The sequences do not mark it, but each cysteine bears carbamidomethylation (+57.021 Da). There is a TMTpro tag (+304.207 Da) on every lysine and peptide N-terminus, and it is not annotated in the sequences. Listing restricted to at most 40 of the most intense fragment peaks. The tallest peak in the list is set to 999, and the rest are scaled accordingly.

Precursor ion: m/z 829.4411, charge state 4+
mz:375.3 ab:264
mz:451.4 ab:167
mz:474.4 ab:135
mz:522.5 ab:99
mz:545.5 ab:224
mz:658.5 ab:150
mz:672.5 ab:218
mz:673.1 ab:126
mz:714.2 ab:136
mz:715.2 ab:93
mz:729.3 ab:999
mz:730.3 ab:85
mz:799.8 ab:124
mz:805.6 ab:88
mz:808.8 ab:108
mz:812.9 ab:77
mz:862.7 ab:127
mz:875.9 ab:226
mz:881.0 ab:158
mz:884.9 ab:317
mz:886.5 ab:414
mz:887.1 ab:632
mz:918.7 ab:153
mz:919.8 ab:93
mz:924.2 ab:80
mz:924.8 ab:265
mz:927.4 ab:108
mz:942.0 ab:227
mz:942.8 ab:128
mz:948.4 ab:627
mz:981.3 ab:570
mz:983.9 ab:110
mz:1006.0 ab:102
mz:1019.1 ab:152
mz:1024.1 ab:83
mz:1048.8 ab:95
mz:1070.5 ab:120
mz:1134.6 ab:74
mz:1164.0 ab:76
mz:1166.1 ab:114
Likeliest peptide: APLHNLTYELPTLNQEQENFLAVEAR
Confidence: confident, 99%
Theoretical neutral mass: 3313.7267 Da
Mass error: +2.6 ppm
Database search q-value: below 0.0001
Taxon: Homo sapiens
Residues whose order the peaks leave open: A1-P2, L3-E9, P11-L13, E18-N19, E24-R26
Annotation:
mz:375.3 ab:264 = y3
mz:451.4 ab:167 = unassigned
mz:474.4 ab:135 = y4
mz:522.5 ab:99 = unassigned
mz:545.5 ab:224 = y5
mz:658.5 ab:150 = y6
mz:672.5 ab:218 = b9(2+)
mz:673.1 ab:126 = unassigned
mz:714.2 ab:136 = unassigned
mz:715.2 ab:93 = unassigned
mz:729.3 ab:999 = b10(2+)
mz:730.3 ab:85 = unassigned
mz:799.8 ab:124 = unassigned
mz:805.6 ab:88 = y7
mz:808.8 ab:108 = unassigned
mz:812.9 ab:77 = unassigned
mz:862.7 ab:127 = unassigned
mz:875.9 ab:226 = unassigned
mz:881.0 ab:158 = unassigned
mz:884.9 ab:317 = b13(2+)
mz:886.5 ab:414 = unassigned
mz:887.1 ab:632 = unassigned
mz:918.7 ab:153 = unassigned
mz:919.8 ab:93 = unassigned
mz:924.2 ab:80 = unassigned
mz:924.8 ab:265 = unassigned
mz:927.4 ab:108 = unassigned
mz:942.0 ab:227 = b14(2+)
mz:942.8 ab:128 = unassigned
mz:948.4 ab:627 = y24(3+)
mz:981.3 ab:570 = unassigned
mz:983.9 ab:110 = unassigned
mz:1006.0 ab:102 = b15(2+)
mz:1019.1 ab:152 = unassigned
mz:1024.1 ab:83 = unassigned
mz:1048.8 ab:95 = y9
mz:1070.5 ab:120 = b16(2+)
mz:1134.6 ab:74 = unassigned
mz:1164.0 ab:76 = unassigned
mz:1166.1 ab:114 = unassigned

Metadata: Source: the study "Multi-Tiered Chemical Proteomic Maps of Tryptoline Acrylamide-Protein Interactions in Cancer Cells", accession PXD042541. The sample was sourced from Homo sapiens. Sample conditions: strain: Ramos; material: cells. Digested with trypsin. The fragmentation method was CID. MS2 resolution: low (0.5 m/z tolerance).